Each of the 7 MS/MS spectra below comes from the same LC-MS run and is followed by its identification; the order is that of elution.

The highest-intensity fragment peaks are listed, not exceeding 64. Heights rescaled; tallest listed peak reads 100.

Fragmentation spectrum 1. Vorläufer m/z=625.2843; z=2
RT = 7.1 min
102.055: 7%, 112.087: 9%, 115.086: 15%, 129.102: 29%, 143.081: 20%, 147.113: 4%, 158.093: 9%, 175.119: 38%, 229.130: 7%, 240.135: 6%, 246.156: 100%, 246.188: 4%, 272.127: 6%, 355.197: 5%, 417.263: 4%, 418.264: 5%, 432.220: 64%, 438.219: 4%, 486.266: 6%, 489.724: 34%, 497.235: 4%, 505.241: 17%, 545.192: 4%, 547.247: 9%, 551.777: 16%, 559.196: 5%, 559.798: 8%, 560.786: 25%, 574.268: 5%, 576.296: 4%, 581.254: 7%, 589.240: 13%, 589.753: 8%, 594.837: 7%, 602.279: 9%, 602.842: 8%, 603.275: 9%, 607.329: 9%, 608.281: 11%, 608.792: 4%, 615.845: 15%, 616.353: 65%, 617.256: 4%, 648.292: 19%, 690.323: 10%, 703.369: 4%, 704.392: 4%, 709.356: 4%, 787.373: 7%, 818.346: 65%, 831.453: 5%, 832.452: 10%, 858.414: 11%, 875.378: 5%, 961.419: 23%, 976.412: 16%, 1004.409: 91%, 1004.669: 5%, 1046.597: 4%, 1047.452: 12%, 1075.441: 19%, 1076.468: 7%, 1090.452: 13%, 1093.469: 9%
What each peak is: 175.119 y1 +R, 246.156 y2 +A, 432.220 y4 +GE, 547.247 y5 +D, 648.292 y6 +T, 438.219 y8++ +AR, 489.724 y9++ +C, 143.081 b2 +AA, 272.127 b3 +E, 818.346 b8, 1004.409 b10 +GE, 1075.441 b11 +A, 158.093 y1-NH3, 229.130 y2-NH3, 787.373 y7-NH3, 858.414 y8-NH3, 961.419 y9-NH3, 1090.452 y10-NH3, 581.254 y11-NH3++, 115.086 a2, 976.412 a10, 1047.452 a11, 102.055 Imm-E, 112.087 Imm-R-NH3
Peptide candidates:
* AAECARTDGEAR (almost certain)
Protein match: Enolase C-terminal domain-containing protein (Amuc_1816, B2UN23) | Order not shown by the fragments: A5-R6, G9-E10

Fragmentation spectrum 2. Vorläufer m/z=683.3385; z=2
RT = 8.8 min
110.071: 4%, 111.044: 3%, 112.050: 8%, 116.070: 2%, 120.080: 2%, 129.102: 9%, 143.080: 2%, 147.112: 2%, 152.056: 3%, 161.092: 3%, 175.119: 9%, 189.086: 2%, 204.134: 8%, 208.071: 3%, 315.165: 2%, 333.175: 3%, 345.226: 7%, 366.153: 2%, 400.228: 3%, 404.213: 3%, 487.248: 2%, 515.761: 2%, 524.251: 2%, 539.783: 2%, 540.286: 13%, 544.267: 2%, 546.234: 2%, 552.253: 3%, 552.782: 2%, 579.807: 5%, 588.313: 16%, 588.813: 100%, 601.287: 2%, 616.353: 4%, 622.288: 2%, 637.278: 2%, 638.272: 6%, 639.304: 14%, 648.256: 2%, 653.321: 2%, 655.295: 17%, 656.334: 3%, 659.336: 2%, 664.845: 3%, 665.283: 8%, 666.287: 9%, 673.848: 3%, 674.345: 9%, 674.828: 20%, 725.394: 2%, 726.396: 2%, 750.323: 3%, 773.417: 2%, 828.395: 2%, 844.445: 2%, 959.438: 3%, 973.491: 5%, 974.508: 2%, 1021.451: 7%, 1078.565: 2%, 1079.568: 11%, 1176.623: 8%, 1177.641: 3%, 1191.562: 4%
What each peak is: 175.119 y1 +R, 345.226 y3 +VA, 616.353 y5 +RD, 552.782 y9++, 750.323 b6, 1021.451 b8 +RD, 1191.562 b10 +VA, 828.395 y7-NH3, 959.438 y8-NH3, 544.267 y9-NH3++, 601.287 y10-NH3++, 552.253 b9-NH3++, 674.828 precursor-NH3++, 120.080 Imm-F
Peptide candidates:
* FNKMNDRDVAR (highly likely)
Protein match: Peptidoglycan-binding LysM (Amuc_0657, B2UPV9) | Order not shown by the fragments: F1-N2, K3-D6, R7-D8, V9-A10

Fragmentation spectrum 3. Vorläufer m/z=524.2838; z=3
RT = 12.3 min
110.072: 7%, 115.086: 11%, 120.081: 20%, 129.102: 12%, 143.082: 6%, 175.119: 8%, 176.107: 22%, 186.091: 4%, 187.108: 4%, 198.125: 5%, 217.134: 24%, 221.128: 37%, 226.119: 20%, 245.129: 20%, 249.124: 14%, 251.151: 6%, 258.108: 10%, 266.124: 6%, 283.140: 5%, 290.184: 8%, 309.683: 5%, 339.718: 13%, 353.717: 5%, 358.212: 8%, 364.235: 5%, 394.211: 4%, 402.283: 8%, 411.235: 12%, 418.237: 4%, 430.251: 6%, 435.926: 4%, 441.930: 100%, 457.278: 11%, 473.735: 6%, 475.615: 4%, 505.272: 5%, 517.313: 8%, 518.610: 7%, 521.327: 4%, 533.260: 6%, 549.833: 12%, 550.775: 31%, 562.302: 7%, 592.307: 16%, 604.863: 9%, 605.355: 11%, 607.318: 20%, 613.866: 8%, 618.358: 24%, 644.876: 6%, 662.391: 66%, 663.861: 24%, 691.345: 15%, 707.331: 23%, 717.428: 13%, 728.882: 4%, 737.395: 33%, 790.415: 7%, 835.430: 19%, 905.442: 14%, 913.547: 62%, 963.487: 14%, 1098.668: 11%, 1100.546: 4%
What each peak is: 175.119 y1 +R, 418.237 y4 +TAA, 505.272 y5 +S, 592.307 y6 +S, 707.331 y7 +D, 835.430 y8 +K, 963.487 y9 +Q, 1100.546 y10 +H, 550.775 y10++, 607.318 y11++ +L, 663.861 y12++ +I, 737.395 y13++ +F, 245.129 b2 +PF, 358.212 b3 +I, 473.735 y9-NH3++, 728.882 y13-NH3++, 217.134 a2, 518.610 precursor-NH3+++, 364.235 ILH internal, 110.072 Imm-H, 120.081 Imm-F
Peptide candidates:
* PFILHQKDSSTAAR (almost certain)
Protein match: Queuine tRNA-ribosyltransferase (tgt, B2UMR2) | Order not shown by the fragments: T11-A13
Likely interfering peptide: FTPQGKPVVTDVKR (3+), giving 249.124 b2, 402.283 y3, 517.313 y4, 618.358 y5, 717.428 y6, 913.547 y8, 1098.668 y10

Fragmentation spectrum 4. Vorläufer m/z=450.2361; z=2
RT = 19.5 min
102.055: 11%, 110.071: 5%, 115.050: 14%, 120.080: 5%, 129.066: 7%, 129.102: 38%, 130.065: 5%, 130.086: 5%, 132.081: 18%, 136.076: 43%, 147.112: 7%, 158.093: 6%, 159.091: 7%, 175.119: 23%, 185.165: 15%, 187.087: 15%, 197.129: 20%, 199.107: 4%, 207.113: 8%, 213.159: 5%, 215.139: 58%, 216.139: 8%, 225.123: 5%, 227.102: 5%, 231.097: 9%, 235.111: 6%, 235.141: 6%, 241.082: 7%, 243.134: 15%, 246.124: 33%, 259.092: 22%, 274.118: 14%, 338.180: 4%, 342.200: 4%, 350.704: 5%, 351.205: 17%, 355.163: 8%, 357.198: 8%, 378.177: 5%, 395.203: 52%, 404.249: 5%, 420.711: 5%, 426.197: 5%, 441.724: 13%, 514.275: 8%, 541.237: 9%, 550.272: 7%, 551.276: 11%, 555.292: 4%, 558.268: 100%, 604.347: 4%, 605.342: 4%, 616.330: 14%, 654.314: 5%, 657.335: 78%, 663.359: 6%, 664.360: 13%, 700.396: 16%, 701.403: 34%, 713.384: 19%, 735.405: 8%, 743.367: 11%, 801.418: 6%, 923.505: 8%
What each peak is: 175.119 y1 +R, 338.180 y2 +Y, 395.203 y3 +G, 558.268 y4 +Y, 657.335 y5 +V, 243.134 b2 +EI, 342.200 b3 +V, 158.093 y1-NH3, 378.177 y3-NH3, 541.237 y4-NH3, 225.123 b2-H2O, 102.055 a1, 215.139 a2, 441.724 precursor-NH3++, 185.165 IV-CO internal, 213.159 IV internal, 136.076 Imm-Y
Peptide candidates:
* EIVYGYR (almost certain)
Protein match: Protein translocase subunit SecA (secA, B2UPV6) | Order not shown by the fragments: E1-I2

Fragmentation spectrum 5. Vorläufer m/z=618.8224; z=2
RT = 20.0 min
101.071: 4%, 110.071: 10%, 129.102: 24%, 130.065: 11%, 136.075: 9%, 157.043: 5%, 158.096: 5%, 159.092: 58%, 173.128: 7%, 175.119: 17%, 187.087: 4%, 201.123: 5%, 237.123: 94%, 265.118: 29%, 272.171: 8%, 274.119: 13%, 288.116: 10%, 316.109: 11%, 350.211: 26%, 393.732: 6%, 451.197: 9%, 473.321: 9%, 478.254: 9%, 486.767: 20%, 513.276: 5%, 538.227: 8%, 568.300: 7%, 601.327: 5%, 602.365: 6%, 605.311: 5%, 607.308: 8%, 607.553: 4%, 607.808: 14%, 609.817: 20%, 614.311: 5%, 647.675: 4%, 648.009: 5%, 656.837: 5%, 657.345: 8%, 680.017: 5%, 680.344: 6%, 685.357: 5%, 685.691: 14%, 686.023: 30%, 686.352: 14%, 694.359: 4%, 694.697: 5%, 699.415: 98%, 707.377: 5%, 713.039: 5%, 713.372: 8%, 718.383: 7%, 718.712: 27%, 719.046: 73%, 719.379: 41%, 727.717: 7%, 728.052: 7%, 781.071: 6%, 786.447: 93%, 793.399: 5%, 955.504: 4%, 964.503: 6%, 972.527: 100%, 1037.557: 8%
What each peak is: 175.119 y1 +R, 473.321 y4 +AVK, 602.365 y5 +E, 699.415 y6 +P, 350.211 y6++, 786.447 y7 +S, 393.732 y7++, 972.527 y8 +W, 486.767 y8++, 568.300 y9++ +Y, 265.118 b2 +TY, 451.197 b3 +W, 538.227 b4 +S, 955.504 y8-NH3, 478.254 y8-NH3++, 237.123 a2, 609.817 precursor-H2O++, 274.119 WS internal, 136.075 Imm-Y, 159.092 Imm-W
Peptide candidates:
* TYWSPEAVKR (almost certain)
Protein match: L-fucose isomerase (fucI, B2UN39) | Order not shown by the fragments: A7-K9

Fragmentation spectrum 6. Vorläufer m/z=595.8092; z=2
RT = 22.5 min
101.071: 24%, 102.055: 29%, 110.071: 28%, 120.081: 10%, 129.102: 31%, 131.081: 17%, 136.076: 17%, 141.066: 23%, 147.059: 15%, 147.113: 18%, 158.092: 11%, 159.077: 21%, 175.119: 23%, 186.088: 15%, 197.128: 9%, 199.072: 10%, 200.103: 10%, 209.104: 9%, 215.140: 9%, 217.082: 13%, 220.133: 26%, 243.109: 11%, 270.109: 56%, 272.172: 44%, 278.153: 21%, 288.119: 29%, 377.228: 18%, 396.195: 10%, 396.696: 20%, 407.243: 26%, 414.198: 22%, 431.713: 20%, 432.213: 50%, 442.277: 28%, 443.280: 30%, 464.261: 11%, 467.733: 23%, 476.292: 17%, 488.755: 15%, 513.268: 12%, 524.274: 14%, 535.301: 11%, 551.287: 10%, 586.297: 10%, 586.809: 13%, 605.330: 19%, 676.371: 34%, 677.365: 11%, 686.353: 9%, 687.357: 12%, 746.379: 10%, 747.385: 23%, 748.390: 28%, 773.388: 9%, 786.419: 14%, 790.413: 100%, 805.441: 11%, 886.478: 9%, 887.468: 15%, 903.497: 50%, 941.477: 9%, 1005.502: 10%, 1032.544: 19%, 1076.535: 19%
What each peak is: 147.113 y1 +K, 278.153 y2 +M, 476.292 y4 +VV, 605.330 y5 +E, 676.371 y6 +A, 790.413 y7 +N, 903.497 y8 +I, 1032.544 y9 +E, 159.077 b2 +AS, 288.119 b3 +E, 129.102 y1-H2O, 773.388 y7-NH3, 886.478 y8-NH3, 551.287 y10-H2O++, 141.066 b2-H2O, 270.109 b3-H2O, 131.081 a2, 586.809 precursor-H2O++, 414.198 NAEV internal, 102.055 Imm-E
Peptide candidates:
* ASEINAEVVMK (almost certain)
Protein match: Uridylate kinase (pyrH, B2UKM0) | Order not shown by the fragments: A1-S2

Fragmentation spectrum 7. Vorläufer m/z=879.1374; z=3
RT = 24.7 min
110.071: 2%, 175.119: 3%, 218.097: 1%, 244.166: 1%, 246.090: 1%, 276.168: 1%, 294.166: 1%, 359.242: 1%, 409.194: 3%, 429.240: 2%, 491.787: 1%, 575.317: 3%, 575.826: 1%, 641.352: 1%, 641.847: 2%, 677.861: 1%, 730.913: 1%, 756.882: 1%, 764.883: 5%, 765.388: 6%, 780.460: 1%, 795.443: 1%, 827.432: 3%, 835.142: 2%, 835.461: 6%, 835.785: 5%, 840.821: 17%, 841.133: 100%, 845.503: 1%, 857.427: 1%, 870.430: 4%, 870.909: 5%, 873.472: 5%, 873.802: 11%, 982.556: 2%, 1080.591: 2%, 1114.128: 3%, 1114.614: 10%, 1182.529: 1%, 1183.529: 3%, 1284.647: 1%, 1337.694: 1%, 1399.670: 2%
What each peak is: 175.119 y1 +R, 429.240 y7++, 677.861 y12++, 827.432 y15++ +PAM, 1114.128 y20++, 409.194 b3 +DHR, 845.503 b7, 982.556 b8 +H, 491.787 b8++, 575.826 b10++ +PA, 641.352 b11++ +M, 1337.694 y12-NH3, 873.472 precursor-NH3+++, 110.071 Imm-H, 873.802 precursor-NH3+++ M+1
Peptide candidates:
* DHRPLLLHPAMPASIEINNRGQR (highly likely)
Protein match: DUF4340 domain-containing protein (Amuc_0006, B2UL64) | Order not shown by the fragments: D1-R3, P4-L7, P9-A10, P12-E16, I17-Q22

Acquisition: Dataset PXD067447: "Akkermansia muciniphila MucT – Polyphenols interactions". Species of origin: Akkermansia muciniphila ATCC BAA-835. Conditions of this sample: strain: MucT (ATCC BAA-835); material: cells; medium: basal medium; treatment: vehicle control; time: 12 h. The sample was digested using trypsin. Fragmentation by HCD; spectra measured on Orbitrap Exploris 480.